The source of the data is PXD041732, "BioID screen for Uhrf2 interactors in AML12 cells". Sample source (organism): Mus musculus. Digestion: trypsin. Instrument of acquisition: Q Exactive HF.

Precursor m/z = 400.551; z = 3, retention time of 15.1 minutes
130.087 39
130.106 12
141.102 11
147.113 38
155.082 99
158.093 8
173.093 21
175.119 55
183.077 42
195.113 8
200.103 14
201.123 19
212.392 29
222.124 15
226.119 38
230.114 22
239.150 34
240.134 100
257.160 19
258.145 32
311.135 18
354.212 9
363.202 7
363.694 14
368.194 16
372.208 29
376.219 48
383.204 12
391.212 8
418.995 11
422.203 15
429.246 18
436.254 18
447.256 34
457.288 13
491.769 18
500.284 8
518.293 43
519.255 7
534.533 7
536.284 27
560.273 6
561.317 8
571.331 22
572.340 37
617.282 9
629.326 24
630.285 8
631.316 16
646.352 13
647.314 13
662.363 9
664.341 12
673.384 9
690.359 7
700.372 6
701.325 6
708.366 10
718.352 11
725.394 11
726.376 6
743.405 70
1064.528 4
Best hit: EAQKPQAATQK
Confidence in the match: 99%
Molecular formula: C50H86N16O18 | Intensity explained: 52%
Marked peaks:
y7: 743.405
y3: 376.219
y5: 518.293
b2-H2O: 183.077
y1-NH3: 130.087
y1: 147.113
int(PQ): 226.119
y4: 447.256
y2-NH3: 258.145
y7++: 372.208
b5-H2O: 536.284
y6-NH3: 629.326
int(TQ): 230.114
a2: 173.093
y2-H2O: 257.160
y8++: 436.254
b3-H2O: 311.135
y9-NH3++: 491.769
y4-H2O: 429.246
b7-H2O++: 368.194
y7-NH3++: 363.694
int(AQ): 200.103
y6: 646.352
b6-H2O: 664.341
y7-H2O: 725.394
int(QKP): 354.212
y9++: 500.284
y7-H2O++: 363.202
y7-NH3: 726.376